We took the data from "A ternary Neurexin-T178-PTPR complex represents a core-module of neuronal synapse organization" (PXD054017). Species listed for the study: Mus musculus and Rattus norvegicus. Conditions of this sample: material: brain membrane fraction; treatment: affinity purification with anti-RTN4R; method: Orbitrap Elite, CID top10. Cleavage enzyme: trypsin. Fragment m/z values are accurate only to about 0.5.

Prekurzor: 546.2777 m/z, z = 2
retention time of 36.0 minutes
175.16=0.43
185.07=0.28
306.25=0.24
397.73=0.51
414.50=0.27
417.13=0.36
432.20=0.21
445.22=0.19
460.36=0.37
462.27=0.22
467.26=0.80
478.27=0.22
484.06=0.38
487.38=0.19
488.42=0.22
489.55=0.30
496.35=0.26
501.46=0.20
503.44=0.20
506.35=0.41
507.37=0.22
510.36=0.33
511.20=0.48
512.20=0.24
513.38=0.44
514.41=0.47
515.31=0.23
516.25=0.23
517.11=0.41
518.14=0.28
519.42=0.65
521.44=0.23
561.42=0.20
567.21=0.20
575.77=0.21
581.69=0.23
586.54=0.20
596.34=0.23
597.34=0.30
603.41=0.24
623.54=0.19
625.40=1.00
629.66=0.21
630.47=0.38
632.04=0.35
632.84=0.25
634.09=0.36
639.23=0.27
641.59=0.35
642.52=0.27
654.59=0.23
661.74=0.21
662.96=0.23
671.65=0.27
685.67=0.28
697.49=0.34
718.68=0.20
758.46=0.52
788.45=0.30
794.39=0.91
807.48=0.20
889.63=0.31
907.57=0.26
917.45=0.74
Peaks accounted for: y1 +R = 175.16, y3 +YE = 467.26, y4 +E = 596.34, y5 +T = 697.49, y6 +P = 794.39, y6++ = 397.73, y7 +L = 907.57, b1 +[Formyl]-R = 185.07, b4 +LPT = 496.35, b5 +E = 625.40, b6 +Y = 788.45, b7 +E = 917.45, b4-H2O = 478.27, a5 = 597.34
Sequences that fit:
1) [Formyl]-RLPTEYER (high)
Molecular formula: C47H74N14O16
Error: +0.1 ppm